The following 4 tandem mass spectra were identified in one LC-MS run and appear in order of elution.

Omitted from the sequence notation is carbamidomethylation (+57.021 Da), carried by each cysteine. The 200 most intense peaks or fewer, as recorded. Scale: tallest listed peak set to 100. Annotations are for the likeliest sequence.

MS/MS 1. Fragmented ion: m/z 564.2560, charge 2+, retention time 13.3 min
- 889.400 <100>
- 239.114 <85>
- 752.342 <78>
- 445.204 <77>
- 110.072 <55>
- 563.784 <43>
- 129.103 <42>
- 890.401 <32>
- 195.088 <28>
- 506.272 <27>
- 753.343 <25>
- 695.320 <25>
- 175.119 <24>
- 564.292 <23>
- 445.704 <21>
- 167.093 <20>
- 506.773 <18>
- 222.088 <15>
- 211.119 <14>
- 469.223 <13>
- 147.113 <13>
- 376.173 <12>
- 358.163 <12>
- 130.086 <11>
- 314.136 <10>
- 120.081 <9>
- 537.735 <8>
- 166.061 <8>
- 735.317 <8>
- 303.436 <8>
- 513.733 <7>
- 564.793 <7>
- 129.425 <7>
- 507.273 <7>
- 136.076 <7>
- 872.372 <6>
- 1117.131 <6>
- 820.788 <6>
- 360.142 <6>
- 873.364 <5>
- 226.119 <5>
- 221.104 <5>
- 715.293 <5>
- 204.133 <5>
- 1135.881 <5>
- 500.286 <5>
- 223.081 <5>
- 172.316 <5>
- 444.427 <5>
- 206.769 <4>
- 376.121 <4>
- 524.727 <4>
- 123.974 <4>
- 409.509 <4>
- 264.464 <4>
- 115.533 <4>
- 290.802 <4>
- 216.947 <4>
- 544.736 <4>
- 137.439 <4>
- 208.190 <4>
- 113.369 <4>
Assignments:
ion	m/z
immonium H	110.072
immonium Y	136.076
internal HG-CO	167.093
y1	175.119
internal HG	195.088
a2	211.119
b2-H2O	221.104
b2	239.114
b3-H2O	358.163
b3	376.173
y7^2+	445.204
y7^2+ 13C	445.704
y3	469.223
y8^2+	513.733
y5	695.320
y6-NH3	735.317
y6	752.342
y6 13C	753.343
y7-NH3	872.372
y7	889.400
y7 13C	890.401
Putative peptide: THHGPEYMR 0.99

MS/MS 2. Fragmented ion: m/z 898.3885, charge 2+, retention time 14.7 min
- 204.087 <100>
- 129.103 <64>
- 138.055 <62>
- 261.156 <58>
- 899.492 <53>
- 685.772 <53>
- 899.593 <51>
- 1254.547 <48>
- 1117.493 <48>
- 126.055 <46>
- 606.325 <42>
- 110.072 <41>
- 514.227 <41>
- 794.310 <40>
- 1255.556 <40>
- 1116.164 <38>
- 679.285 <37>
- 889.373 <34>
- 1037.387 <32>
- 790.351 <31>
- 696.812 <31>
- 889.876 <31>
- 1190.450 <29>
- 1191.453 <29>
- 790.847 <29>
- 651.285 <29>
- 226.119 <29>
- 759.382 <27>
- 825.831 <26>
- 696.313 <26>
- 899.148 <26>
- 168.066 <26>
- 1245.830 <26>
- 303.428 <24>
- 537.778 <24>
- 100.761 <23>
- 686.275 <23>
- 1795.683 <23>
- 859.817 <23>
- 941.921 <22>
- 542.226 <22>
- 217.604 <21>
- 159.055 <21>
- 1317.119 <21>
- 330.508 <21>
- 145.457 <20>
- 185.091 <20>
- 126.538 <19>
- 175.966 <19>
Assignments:
ion	m/z
immonium H	110.072
y1-H2O	129.103
y2	261.156
a5	514.227
b5	542.226
y5	606.325
a6	651.285
b6	679.285
b12-H2O^2+	685.772
b12-H2O^2+ 13C	686.275
y11^2+	696.313
y11^2+ 13C	696.812
y6	759.382
y13^2+	790.351
y13^2+ 13C	790.847
b7	794.310
p-H2O^2+	889.373
p-H2O^2+ 13C	889.876
b9	1037.387
y9	1117.493
b10	1190.450
b10 13C	1191.453
y10	1254.547
y10 13C	1255.556
Putative peptide: TDTSHHDQDH(ox)PTFNK 0.90

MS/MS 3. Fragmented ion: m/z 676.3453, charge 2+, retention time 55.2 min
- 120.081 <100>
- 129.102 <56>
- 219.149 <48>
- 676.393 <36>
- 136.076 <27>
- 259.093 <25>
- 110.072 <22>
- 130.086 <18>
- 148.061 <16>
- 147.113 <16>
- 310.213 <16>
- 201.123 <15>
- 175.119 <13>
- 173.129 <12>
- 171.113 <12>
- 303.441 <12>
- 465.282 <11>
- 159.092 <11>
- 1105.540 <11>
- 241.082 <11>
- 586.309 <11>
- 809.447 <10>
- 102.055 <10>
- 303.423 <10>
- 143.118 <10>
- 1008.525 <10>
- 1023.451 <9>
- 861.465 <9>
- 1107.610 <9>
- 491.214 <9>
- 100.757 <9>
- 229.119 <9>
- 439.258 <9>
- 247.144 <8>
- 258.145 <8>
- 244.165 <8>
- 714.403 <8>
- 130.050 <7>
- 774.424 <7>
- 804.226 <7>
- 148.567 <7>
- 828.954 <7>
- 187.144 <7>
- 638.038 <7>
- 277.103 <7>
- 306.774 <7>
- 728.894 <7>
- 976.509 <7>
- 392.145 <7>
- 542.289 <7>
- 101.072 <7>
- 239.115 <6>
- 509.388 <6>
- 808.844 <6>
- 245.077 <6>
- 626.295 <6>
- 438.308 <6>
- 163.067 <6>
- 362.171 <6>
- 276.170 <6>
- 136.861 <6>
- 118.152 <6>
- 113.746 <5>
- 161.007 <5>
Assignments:
ion	m/z
immonium E	102.055
immonium F	120.081
y1-H2O	130.050
y1	148.061
a2	219.149
b2	247.144
y2-H2O	259.093
y2	277.103
internal PLV	310.213
b3	362.171
internal FDE	392.145
internal KPLV	438.308
internal PLVE	439.258
b4	491.214
y5	586.309
y6	714.403
y7	861.465
b8	976.509
y9	1105.540
Putative peptide: VFDEFKPLVEE 0.99

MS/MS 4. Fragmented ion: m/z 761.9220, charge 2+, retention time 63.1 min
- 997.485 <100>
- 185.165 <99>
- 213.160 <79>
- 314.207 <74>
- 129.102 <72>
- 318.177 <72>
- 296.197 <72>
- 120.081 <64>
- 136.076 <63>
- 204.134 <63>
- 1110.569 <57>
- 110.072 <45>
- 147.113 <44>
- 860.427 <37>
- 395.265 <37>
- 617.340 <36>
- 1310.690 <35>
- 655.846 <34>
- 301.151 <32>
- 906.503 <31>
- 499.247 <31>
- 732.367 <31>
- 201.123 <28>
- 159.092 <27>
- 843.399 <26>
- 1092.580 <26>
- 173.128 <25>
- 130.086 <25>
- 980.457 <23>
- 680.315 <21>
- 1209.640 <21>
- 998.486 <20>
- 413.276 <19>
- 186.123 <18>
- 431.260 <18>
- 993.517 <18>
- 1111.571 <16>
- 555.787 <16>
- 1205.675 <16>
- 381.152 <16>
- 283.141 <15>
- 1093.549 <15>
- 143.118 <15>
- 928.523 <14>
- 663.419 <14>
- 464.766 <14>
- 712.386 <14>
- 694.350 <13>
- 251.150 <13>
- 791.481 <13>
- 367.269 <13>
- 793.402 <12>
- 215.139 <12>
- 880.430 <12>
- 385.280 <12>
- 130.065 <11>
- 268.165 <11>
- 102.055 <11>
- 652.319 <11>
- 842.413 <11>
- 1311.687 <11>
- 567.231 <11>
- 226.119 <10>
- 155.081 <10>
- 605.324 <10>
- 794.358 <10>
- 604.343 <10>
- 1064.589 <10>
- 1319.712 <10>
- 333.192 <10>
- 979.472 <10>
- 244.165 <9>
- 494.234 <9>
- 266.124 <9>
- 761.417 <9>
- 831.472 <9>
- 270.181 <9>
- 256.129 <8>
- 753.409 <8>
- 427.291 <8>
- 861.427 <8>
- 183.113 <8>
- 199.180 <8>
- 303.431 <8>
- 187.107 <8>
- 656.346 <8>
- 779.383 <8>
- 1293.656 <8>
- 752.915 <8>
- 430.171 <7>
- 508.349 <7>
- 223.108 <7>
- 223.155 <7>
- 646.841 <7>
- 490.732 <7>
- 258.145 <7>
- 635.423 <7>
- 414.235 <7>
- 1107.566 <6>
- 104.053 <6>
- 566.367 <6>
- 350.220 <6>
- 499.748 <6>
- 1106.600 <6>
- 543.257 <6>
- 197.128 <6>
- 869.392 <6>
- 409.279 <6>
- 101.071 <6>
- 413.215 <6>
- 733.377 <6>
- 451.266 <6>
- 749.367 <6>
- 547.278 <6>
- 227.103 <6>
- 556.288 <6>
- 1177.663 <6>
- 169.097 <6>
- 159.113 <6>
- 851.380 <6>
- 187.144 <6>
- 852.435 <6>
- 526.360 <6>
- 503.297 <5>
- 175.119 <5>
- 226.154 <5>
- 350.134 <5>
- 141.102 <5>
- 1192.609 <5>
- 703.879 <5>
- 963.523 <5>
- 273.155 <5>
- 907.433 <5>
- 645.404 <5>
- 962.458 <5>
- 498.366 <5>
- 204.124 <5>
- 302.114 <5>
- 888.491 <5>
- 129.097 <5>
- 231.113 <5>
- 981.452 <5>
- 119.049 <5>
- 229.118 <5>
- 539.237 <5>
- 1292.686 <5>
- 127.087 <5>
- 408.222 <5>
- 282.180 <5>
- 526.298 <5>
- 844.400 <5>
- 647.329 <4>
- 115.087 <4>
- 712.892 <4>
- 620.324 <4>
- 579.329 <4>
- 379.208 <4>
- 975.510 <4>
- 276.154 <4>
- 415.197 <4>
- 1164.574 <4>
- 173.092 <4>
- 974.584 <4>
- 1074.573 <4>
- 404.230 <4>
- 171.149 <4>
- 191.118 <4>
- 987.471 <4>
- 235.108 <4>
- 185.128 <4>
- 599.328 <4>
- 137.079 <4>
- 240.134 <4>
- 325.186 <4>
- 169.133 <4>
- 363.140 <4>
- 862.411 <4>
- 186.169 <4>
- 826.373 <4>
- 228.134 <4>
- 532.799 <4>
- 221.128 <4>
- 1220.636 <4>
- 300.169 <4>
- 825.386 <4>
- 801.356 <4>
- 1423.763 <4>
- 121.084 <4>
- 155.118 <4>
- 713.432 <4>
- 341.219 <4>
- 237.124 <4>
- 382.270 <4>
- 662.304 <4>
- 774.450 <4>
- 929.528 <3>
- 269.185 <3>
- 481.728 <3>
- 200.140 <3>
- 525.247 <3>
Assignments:
ion	m/z
immonium Q	101.071
immonium H	110.072
y1-H2O	129.102
y1-NH3	130.086
y1	147.113
immonium W	159.092
internal TV-CO	173.128
internal TV-H2O	183.113
a2	185.165
y2-H2O	186.123
a2 13C	186.169
y2-NH3	187.107
internal LT-CO	187.144
internal LT-H2O	197.128
internal LN-CO	200.140
internal TV	201.123
y2	204.134
b2	213.160
internal LT	215.139
internal LH-CO	223.155
internal LN	228.134
internal LH	251.150
internal HQ	266.124
b3-H2O	296.197
y3-H2O	300.169
y3-NH3	301.151
internal DW	302.114
b3	314.207
y3	318.177
internal VLH	350.220
internal LHQ	379.208
internal HQD	381.152
a4	385.280
b4-H2O	395.265
b4	413.276
y4-NH3	414.235
internal DWL	415.197
internal LTVL	427.291
internal QDW	430.171
y4	431.260
internal TVLH	451.266
y8-NH3^2+	490.732
internal LHQD	494.234
a5	498.366
y8^2+	499.247
y8^2+ 13C	499.748
b5-H2O	508.349
b5	526.360
internal QDWL	543.257
y9-NH3^2+	547.278
y9^2+	555.787
y9^2+ 13C	556.288
internal HQDW	567.231
y10^2+	605.324
y5	617.340
a6	635.423
b6-H2O	645.404
y11-H2O^2+	646.841
y11-NH3^2+	647.329
y11^2+	655.846
y11^2+ 13C	656.346
b6	663.419
y12-NH3^2+	703.879
y12^2+	712.386
y12^2+ 13C	712.892
y6	732.367
y6 13C	733.377
p-H2O^2+	752.915
p-NH3^2+	753.409
b7-NH3	774.450
b7	791.481
y7-H2O	842.413
y7-NH3	843.399
y7-NH3 13C	844.400
y7	860.427
y7 13C	861.427
b8-H2O	888.491
b8	906.503
y8-H2O	979.472
y8-NH3	980.457
y8-NH3 13C	981.452
y8	997.485
y8 13C	998.486
a9	1064.589
b9-H2O	1074.573
b9	1092.580
y9-NH3	1093.549
y9	1110.569
y9 13C	1111.571
y10-NH3	1192.609
b10	1205.675
y10	1209.640
y11-H2O	1292.686
y11-NH3	1293.656
y11	1310.690
y11 13C	1311.687
b11	1319.712
y12	1423.763
Putative peptide: VLTVLHQDWLNGK 0.99

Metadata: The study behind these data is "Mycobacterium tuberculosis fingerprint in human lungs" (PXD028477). Species in the dataset: Homo sapiens and Mycobacterium tuberculosis H37Rv. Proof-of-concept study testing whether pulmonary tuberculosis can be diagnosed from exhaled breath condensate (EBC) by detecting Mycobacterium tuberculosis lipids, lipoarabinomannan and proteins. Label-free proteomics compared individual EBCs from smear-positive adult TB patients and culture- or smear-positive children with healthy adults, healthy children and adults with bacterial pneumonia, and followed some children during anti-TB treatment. EBC lyophilised; 35 µg protein in 5% SDS, TCEP/chloroacetamide, S-Trap trypsin digestion; nanoLC C18 50 cm, 60 min gradient, Q Exactive HF-X DDA top12 HCD; Mascot search against human and M. tuberculosis H37Rv. Sample conditions: material: exhaled breath condensate; extract: total protein, trypsin digest. Digestion was done with trypsin. Instrument of acquisition: Q Exactive HF-X.